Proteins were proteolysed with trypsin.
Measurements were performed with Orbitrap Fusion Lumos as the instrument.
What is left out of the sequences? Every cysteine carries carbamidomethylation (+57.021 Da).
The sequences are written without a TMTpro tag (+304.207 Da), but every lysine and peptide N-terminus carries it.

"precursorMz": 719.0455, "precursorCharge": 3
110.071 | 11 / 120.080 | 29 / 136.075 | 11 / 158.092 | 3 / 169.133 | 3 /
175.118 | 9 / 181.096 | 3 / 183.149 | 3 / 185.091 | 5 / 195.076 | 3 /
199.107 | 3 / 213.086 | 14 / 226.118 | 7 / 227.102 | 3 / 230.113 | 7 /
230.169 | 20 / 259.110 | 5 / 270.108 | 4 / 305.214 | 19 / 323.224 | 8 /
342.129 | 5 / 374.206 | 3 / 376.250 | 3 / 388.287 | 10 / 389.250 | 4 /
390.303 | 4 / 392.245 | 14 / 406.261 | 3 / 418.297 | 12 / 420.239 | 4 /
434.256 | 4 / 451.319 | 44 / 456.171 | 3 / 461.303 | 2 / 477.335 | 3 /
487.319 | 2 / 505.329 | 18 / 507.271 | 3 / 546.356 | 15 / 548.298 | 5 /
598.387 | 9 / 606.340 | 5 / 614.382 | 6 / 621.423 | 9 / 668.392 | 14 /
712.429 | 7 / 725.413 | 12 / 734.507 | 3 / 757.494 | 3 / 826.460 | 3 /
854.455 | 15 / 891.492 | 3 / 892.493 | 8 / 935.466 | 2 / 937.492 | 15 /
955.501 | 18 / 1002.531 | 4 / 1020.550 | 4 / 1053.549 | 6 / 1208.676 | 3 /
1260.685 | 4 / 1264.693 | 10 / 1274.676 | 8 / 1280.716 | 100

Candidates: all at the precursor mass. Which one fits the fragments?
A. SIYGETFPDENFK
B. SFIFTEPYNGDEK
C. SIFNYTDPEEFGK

A fits best.

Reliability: 0.99
Peak identities: 451.319 y_1 | 598.387 y_2 | 712.429 y_3 | 1053.549 y_6 | 392.245 b_1 | 505.329 b_2 | 668.392 b_3 | 725.413 b_4 | 854.455 b_5 | 955.501 b_6 | 487.319 b_2-H2O | 937.492 b_6-H2O | 477.335 a_2 | 826.460 a_5 | 342.129 internal PDE | 456.171 internal PDEN | 120.080 immonium F | 136.075 immonium Y | 305.214 whole tag